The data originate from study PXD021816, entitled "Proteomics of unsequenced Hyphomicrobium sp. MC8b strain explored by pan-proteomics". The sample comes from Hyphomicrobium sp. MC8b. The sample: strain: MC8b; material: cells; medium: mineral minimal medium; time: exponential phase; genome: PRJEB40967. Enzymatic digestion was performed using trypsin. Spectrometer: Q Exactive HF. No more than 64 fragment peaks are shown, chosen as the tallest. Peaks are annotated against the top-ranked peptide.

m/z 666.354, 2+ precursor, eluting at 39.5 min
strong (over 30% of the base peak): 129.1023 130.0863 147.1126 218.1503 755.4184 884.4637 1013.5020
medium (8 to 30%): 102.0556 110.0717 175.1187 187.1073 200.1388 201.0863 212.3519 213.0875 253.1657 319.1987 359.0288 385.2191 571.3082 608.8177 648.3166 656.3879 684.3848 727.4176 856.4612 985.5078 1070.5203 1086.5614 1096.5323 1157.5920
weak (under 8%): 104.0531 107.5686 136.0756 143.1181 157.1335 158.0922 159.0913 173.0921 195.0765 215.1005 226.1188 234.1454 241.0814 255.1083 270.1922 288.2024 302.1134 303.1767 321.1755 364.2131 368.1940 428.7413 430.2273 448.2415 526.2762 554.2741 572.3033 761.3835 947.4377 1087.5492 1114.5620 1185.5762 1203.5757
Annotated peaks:
- y(1) +K, 147.11
- y(2) +A, 218.15
- y(3) +T, 319.20
- y(4) +E, 448.24
- y(6) +AE, 648.32
- b(2) +LR, 270.19
- b(3) +D, 385.22
- b(4) +W, 571.31
- b(5) +I, 684.38
- b(6) +A, 755.42
- b(7) +E, 884.46
- b(8) +E, 1013.50
- b(9) +T, 1114.56
- b(10) +A, 1185.58
- y(1)-H2O, 129.10
- y(1)-NH3, 130.09
- y(2)-H2O, 200.14
- y(4)-H2O, 430.23
- b(2)-NH3, 253.17
- b(3)-NH3, 368.19
- b(4)-NH3, 554.27
- b(9)-H2O, 1096.53
- a(5), 656.39
- a(8), 985.51
- a(9), 1086.56
- a(10), 1157.59
- int. TA, 173.09
- int. AE, 201.09
- int. DW, 302.11
- imm E, 102.06
- imm W, 159.09
Proposed sequence: LRDWIAEETAK, almost certain
PTMs: none; Share of listed intensity explained: 72%; Backbone bonds with an ion: 9 of 10; Neutral mass: 1330.693 Da